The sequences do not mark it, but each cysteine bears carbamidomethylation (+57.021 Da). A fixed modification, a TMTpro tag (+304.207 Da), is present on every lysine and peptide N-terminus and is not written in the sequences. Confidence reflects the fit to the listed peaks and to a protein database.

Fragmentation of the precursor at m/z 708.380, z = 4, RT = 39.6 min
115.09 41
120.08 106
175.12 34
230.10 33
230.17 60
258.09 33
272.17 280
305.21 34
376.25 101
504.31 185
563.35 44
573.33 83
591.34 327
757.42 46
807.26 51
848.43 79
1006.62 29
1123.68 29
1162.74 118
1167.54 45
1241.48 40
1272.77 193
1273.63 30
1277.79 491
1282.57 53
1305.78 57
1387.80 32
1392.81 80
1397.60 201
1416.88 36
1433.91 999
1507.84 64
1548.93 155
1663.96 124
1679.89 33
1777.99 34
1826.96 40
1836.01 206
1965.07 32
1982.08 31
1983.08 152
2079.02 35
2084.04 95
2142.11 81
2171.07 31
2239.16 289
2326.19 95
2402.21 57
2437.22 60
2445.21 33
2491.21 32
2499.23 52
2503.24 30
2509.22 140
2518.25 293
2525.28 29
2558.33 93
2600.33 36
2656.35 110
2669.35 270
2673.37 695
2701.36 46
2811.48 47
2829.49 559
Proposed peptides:
#1 AQSPCFGDDDPAKKEPR - 0.99
Modifications: only the fixed ones
Share of listed intensity explained: 43%
Cleavages seen: 10 of 16
Protein match: Secernin-1 (Scrn1, Q6AY84)
Position in protein: 320-336
Protein's organism: Rattus norvegicus
Measured neutral mass: 2829.491 Da
Residues the ladder does not order: P4-C5, G7-D8, P11-E15
Peak identities: 120.08 is imm F, 175.12 is y1+, 230.10 is internal-PC-CO, 258.09 is internal-PC, 272.17 is y2+, 305.21 is tag ion, 376.25 is b1+, 504.31 is b2+, 563.35 is a3+, 573.33 is b3-H2O+, 591.34 is b3+, 848.43 is b5+, 1162.74 is internal-PAKKE, 1167.54 is b8+, 1282.57 is b9+, 1397.60 is b10+, 1416.88 is y7-NH3+, 1433.91 is y7+, 1548.93 is y8+, 1663.96 is y9+, 1836.01 is y11+, 1965.07 is y12-H2O+, 1983.08 is y12+

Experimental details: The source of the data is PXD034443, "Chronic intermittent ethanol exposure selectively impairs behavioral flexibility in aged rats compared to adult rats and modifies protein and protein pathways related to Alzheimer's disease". Species sampled: Rattus norvegicus. Experimental condition: material: hippocampus; time: young adult (8 weeks old at start); tmt mix: ethanol gavage and water gavage rats; fraction: 23. Proteins were cut into peptides with trypsin. Source instrument: Q Exactive HF.